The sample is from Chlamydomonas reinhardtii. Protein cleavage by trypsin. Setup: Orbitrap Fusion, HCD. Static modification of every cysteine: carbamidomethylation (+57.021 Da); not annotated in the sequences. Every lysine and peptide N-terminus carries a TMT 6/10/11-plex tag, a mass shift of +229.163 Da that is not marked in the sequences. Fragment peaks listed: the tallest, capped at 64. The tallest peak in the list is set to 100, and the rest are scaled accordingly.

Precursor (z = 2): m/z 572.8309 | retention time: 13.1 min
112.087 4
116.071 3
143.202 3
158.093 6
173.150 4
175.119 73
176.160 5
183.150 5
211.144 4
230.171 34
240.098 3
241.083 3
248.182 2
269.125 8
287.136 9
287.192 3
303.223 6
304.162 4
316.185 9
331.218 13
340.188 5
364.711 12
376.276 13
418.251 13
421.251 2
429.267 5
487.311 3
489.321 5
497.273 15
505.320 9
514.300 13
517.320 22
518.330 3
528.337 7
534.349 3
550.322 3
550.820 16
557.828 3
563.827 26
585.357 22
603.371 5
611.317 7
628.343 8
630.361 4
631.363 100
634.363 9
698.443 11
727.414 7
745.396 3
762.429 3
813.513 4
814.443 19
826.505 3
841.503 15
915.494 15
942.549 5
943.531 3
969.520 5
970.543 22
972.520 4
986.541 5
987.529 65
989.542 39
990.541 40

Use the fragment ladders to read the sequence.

For precursor m/z 572.8309 and charge 2+: neutral mass 1143.647 Da.

The y ions, taken from the C-terminus, build up from water plus a proton (19.018):
y1 175.119: +156.101 = R
y2 304.162: +129.043 = E
y4 514.300: +210.138 = possibly L/I + P (order not shown)
y5 628.343: +114.043 = N
y6 727.414: +99.071 = V
y7 814.443: +87.029 = S
Spacing between the final y ion and MH+: 330.21 = T with the terminal +229.16

From the N-terminus, the b series, with one proton (1.007) as its origin:
b1 331.218: +330.211 = T with the terminal +229.16
b2 418.251: +87.033 = S
b3 517.320: +99.069 = V
b4 631.363: +114.043 = N
b6 841.503: +210.140 = possibly L/I + P (order not shown)
b7 970.543: +129.040 = E
Subtracting water and the last b ion from MH+: 156.10 = R

So far the sequence reads TSVN{210.140}ER, with masses in place of the unread parts.

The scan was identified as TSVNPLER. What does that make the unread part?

The gap of 210.140 is PL, calculated 210.137.
Peptide mass: 1143.645 Da (calculated).

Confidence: confident, 99%
Assignments: 175.119 = y1, 304.162 = y2, 514.300 = y4, 628.343 = y5, 727.414 = y6, 814.443 = y7, 331.218 = b1, 418.251 = b2, 517.320 = b3, 631.363 = b4, 841.503 = b6, 970.543 = b7, 158.093 = y1-NH3, 287.136 = y2-NH3, 497.273 = y4-NH3, 611.317 = y5-NH3, 303.223 = a1, 489.321 = a3, 603.371 = a4, 942.549 = a7, 563.827 = prec-H2O++, 183.150 = internal-PL-CO, 211.144 = internal-PL, 340.188 = internal-PLE, 112.087 = immonium R-NH3, 230.171 = cleaved tag